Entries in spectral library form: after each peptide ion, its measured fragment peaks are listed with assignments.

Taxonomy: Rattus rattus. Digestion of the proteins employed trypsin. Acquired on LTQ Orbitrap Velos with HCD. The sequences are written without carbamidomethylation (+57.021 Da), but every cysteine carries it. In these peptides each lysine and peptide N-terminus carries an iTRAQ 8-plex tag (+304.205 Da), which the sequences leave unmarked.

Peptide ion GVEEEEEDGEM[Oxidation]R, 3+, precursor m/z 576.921
102.055 | 33.79 (E immonium); 158.117 | 18.02; 175.119 | 8.86 (y1+)
186.076 | 19.90; 188.128 | 10.10; 213.087 | 4.99
241.082 | 28.30; 258.156 | 11.60 (y2-CH4SO+); 259.093 | 13.10
317.171 | 8.89; 322.155 | 8.17 (y2+); 329.171 | 7.06
352.114 | 5.60; 362.231 | 40.36 (b1+); 373.197 | 13.64
429.089 | 22.94; 433.305 | 16.26 (a2+); 444.213 | 18.93 (y4-CH4SO+)
444.257 | 9.63; 444.576 | 12.71; 445.120 | 100.00
445.244 | 13.04; 461.299 | 36.25 (b2+); 504.306 | 5.51
508.219 | 14.77 (y4+); 559.246 | 20.31 (y5-CH4SO+); 562.346 | 5.10 (a3+)
590.342 | 35.79 (b3+); 623.245 | 12.29 (y5+); 670.280 | 5.99
688.290 | 17.94 (y6-CH4SO+); 691.386 | 6.34 (a4+); 719.384 | 27.47 (b4+)
752.288 | 10.52 (y6+); 780.423 | 7.42; 799.322 | 5.75
817.332 | 13.62 (y7-CH4SO+); 848.427 | 15.19 (b5+); 881.331 | 6.38 (y7+)
977.471 | 5.38 (b6+)
Est. probability: 0.99

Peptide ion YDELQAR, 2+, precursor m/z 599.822
101.071 | 6.87 (Q immonium); 102.055 | 3.62 (E immonium); 112.087 | 6.87 (R-NH3 immonium)
136.076 | 11.97 (Y immonium); 139.087 | 3.92; 141.094 | 6.12
143.100 | 4.43; 145.101 | 3.45; 147.044 | 7.95
157.097 | 4.32; 158.092 | 18.16 (y1-NH3+); 159.104 | 5.16
161.111 | 6.11; 163.111 | 4.70; 165.117 | 3.28
175.119 | 32.98 (y1+); 183.149 | 5.06; 197.128 | 3.33
201.184 | 9.44; 203.184 | 6.81; 205.190 | 3.87
215.138 | 4.47; 225.123 | 3.82; 229.130 | 3.12 (y2-NH3+)
242.150 | 4.73; 245.077 | 8.03; 246.156 | 4.48 (y2+)
251.103 | 4.93; 279.097 | 14.37; 339.178 | 4.15
385.255 | 4.56; 408.141 | 4.38; 429.089 | 16.55
444.584 | 4.04; 444.926 | 3.56; 445.120 | 100.00
468.272 | 3.70 (b1+); 487.300 | 5.06 (y4+); 583.300 | 9.86 (b2+)
616.339 | 3.95 (y5+)
Est. probability: 0.98

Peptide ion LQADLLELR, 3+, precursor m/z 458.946
101.071 | 41.06 (Q immonium); 141.094 | 12.83; 143.101 | 15.05
145.107 | 13.64; 147.109 | 12.92; 153.109 | 75.78
155.082 | 8.62; 156.113 | 12.34; 158.093 | 29.37 (y1-NH3+)
175.119 | 63.77 (y1+); 183.076 | 7.02; 197.129 | 7.17
199.180 | 11.87 (internal LL-CO); 201.124 | 19.53 (internal DL-CO); 201.184 | 7.70
215.139 | 16.69 (internal LE-CO); 227.175 | 9.60 (internal LL); 229.118 | 12.55 (internal DL)
243.135 | 17.80 (internal LE); 254.151 | 6.48; 271.177 | 22.81 (y2-NH3+)
288.203 | 91.26 (y2+); 297.119 | 7.42; 300.156 | 11.46 (internal ADL)
304.226 | 11.83; 305.210 | 29.05 (tag ion); 382.208 | 8.67
390.299 | 17.88 (a1+); 399.236 | 6.87 (y3-H2O+); 417.246 | 35.40 (y3+)
418.294 | 100.00 (b1+); 435.320 | 9.95; 445.120 | 23.61
530.330 | 51.81 (y4+); 546.353 | 26.93 (b2+); 643.414 | 37.79 (y5+)
732.417 | 23.62 (b4+); 758.441 | 17.43 (y6+); 829.478 | 13.92 (y7+)
845.501 | 6.57 (b5+)
Est. probability: 0.99

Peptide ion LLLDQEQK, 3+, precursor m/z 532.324
101.071 | 10.02 (Q immonium); 102.055 | 6.70 (E immonium); 129.066 | 6.29
133.061 | 8.31; 139.087 | 4.22; 141.094 | 7.70
143.101 | 7.90; 145.102 | 8.29; 147.109 | 7.43
149.116 | 3.63; 153.107 | 4.08; 199.180 | 5.47 (internal LL-CO)
201.184 | 20.61; 203.183 | 12.15; 205.190 | 6.26
219.194 | 12.22; 221.194 | 7.08; 223.201 | 4.19
226.082 | 2.98; 227.175 | 3.99 (internal LL); 229.118 | 7.18 (internal LD)
240.098 | 6.86 (internal QE-H2O); 241.082 | 7.16; 244.093 | 6.74 (internal DQ)
258.108 | 3.61 (internal QE); 281.185 | 5.55; 298.158 | 4.72
304.226 | 4.83; 305.210 | 14.06 (tag ion); 344.163 | 4.11
390.298 | 11.76 (a1+); 418.293 | 100.00 (b1+); 451.315 | 27.83 (y1+)
503.383 | 10.67 (a2+); 561.364 | 4.18 (y2-H2O+); 562.347 | 12.25 (y2-NH3+)
579.373 | 5.59 (y2+); 644.461 | 10.06 (b3+); 708.417 | 3.02 (y3+)
759.489 | 11.40 (b4+)
Est. probability: 0.99